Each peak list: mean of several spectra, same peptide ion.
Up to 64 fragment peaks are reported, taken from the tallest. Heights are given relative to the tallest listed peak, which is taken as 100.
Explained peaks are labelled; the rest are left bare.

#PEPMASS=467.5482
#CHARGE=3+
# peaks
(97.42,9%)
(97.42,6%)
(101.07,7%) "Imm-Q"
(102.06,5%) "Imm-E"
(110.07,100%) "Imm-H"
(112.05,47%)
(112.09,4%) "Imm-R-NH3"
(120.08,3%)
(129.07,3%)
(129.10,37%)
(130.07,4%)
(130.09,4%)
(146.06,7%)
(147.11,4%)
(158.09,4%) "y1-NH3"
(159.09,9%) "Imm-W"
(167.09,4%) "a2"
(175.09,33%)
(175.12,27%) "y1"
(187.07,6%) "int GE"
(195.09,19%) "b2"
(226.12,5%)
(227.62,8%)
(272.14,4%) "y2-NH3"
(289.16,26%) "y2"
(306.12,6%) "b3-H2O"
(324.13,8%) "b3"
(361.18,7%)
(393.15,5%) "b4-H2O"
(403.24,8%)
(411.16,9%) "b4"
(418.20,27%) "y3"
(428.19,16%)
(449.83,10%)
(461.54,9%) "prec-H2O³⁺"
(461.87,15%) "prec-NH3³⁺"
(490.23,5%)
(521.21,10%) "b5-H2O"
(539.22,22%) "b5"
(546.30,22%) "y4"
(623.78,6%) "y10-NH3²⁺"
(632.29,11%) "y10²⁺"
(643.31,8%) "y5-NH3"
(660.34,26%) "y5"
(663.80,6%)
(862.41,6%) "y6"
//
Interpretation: HGESQW[Oxidation]NKENR
Certainty: near certain, 99%
PTMs: oxidation on W6; Calculated mass: 1399.6229 Da; Protein match: 2,3-bisphosphoglycerate-dependent phosphoglycerate mutase (gpmA, P62707); Organism: Escherichia coli; Order not fixed by the main ion series: none

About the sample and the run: In terms of species, the sample is from Escherichia coli. The spectra were recorded with HCD fragmentation.